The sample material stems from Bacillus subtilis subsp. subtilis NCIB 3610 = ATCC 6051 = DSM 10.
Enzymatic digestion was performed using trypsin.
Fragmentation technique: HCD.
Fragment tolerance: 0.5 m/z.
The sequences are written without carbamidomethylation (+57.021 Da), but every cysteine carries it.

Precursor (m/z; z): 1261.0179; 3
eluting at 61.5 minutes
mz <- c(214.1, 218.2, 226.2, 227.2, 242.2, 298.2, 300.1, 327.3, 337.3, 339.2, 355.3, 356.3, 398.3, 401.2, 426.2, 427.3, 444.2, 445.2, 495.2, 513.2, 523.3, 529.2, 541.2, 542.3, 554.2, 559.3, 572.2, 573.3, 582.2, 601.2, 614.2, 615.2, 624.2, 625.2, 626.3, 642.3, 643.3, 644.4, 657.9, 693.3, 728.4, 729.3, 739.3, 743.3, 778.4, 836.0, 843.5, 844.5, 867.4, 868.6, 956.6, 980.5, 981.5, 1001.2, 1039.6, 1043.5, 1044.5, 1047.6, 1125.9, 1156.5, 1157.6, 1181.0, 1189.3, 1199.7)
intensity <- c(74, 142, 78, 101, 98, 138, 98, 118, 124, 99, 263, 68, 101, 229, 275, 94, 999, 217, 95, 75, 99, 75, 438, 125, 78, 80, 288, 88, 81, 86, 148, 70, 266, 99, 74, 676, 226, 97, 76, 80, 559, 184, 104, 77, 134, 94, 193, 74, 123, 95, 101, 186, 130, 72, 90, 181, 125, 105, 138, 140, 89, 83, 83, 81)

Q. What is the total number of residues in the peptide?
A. Its length is 36 residues.

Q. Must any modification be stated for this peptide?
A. Nope.

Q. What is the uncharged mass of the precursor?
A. 3780.032 Da, found by subtracting 1.00728 from the m/z and multiplying the difference by 3.

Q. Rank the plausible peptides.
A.
1) KIIADTPGAIGYLAFSYLTDDKVTALSIDGVKPEAK: 99%

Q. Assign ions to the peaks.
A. 218.2: y2 | 444.2: y4 | 572.2: y5 | 728.4: y7 | 843.5: y8 | 1043.5: y10 | 1156.5: y11 | 836.0: y16(2+) | 242.2: b2 | 355.3: b3 | 426.2: b4 | 541.2: b5 | 642.3: b6 | 739.3: b7 | 867.4: b9 | 980.5: b10 | 657.9: b13(2+) | 693.3: b14(2+) | 554.2: y5-18 | 337.3: b3-18 | 523.3: b5-18 | 214.1: a2 | 327.3: a3 | 398.3: a4 | 778.4: y15(2+) or b8-18 | 356.3: b3 13C | 427.3: b4 13C | 445.2: y4 13C | 542.3: b5 13C | 573.3: y5 13C | 643.3: b6 13C | 729.3: y7 13C | 844.5: y8 13C | 981.5: b10 13C | 1044.5: y10 13C | 1157.6: y11 13C

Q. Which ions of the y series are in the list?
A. y2, y4, y5, y7, y8, y10, y11 and y16.